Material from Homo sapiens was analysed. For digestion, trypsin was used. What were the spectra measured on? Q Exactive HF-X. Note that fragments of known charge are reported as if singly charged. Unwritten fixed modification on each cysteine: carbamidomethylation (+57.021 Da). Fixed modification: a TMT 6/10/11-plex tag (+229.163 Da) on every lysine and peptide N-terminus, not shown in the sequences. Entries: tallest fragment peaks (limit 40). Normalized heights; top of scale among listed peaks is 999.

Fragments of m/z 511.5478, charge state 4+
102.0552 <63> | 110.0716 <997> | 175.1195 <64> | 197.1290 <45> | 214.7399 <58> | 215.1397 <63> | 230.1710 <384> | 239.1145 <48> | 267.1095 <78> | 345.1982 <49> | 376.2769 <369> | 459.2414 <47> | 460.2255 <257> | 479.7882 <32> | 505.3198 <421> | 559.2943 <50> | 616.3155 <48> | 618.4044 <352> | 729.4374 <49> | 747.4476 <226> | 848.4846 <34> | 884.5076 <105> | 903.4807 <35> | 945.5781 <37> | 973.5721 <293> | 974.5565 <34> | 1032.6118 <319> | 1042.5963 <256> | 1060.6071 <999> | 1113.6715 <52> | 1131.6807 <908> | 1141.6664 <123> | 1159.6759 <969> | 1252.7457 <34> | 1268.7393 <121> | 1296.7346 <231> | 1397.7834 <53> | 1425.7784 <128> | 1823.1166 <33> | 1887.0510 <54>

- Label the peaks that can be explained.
  y1 +K	376.28
y2 +E	505.32
y3 +L	618.40
y4 +E	747.45
y5 +H	884.51
b1 +D	345.20
b2 +D	460.23
b3 +V	559.29
b4 +G	616.32
b5 +K	973.57
b6 +S	1060.61
b7 +V	1159.68
b8 +H	1296.73
b9 +E	1425.78
y4-H2O	729.44
b6-H2O	1042.60
b7-H2O	1141.67
a5	945.58
a6	1032.61
a7	1131.68
a8	1268.74
a9	1397.78
int(HE-CO)	239.11
int(HE)	267.11
imm E	102.06
imm H	110.07
whole tag	230.17

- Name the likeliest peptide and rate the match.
  1. DDVGKSVHELEK (99%)

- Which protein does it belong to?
  Myosin-9 (MYH9, P35579), residues 1514 to 1525.

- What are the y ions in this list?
  y1, y2, y3, y4 and y5.